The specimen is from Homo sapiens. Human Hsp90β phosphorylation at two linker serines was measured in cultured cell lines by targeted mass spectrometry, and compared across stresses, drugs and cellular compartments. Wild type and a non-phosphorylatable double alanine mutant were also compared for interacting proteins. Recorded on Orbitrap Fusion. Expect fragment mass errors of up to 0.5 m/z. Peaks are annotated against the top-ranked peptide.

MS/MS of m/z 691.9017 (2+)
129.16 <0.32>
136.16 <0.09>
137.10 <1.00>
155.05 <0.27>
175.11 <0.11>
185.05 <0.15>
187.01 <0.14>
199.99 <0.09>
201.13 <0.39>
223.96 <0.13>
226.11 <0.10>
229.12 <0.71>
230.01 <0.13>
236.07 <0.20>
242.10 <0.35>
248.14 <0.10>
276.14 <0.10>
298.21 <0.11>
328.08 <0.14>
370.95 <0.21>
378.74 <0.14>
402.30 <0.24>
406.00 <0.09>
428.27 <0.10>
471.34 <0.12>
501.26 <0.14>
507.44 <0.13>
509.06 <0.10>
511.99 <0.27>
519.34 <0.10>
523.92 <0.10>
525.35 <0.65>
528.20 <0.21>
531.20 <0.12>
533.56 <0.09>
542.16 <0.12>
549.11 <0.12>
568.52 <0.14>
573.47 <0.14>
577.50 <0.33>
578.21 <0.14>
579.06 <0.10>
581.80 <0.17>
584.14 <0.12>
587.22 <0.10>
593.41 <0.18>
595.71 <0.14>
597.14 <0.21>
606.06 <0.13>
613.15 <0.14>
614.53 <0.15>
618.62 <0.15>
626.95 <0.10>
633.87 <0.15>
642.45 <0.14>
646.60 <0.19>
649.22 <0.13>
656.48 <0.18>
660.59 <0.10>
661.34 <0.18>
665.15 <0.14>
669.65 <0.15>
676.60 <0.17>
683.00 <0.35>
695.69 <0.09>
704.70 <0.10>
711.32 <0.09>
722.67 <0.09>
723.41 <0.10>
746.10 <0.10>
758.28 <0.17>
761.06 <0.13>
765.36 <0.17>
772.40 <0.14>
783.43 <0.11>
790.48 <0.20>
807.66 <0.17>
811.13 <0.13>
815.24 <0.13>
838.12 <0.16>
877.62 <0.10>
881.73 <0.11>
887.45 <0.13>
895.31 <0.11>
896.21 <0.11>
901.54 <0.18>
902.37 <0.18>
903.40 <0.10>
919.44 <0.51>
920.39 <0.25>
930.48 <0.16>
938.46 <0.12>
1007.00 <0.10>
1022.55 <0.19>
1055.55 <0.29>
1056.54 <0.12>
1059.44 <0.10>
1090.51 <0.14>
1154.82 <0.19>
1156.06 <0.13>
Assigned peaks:
- 155.05: y1 +K[Label:13C(6)15N(2)]
- 242.10: y2 +S
- 428.27: y4 +SV
- 525.35: y5 +P
- 661.34: y6 +K[Label:13C(6)15N(2)]
- 790.48: y7 +E
- 919.44: y8 +E
- 1055.55: y9 +K[Label:13C(6)15N(2)]
- 1154.82: y10 +V
- 229.12: b2 +VE
- 328.08: b3 +V
- 593.41: b5 +K[Label:13C(6)15N(2)]E
- 137.10: y1-H2O
- 201.13: a2
- 683.00: precursor-H2O²⁺
- 920.39: y8 iso1
- 1056.54: y9 iso1
Top hit: VEVK[Label:13C(6)15N(2)]EEK[Label:13C(6)15N(2)]PSVSK[Label:13C(6)15N(2)] 0.99
Theoretical neutral mass: 1381.7879 Da; Mass error: +0.7 ppm; Precursor neutral mass: 1381.789 Da; Stretches of unproven order: V1-E2, S9-V10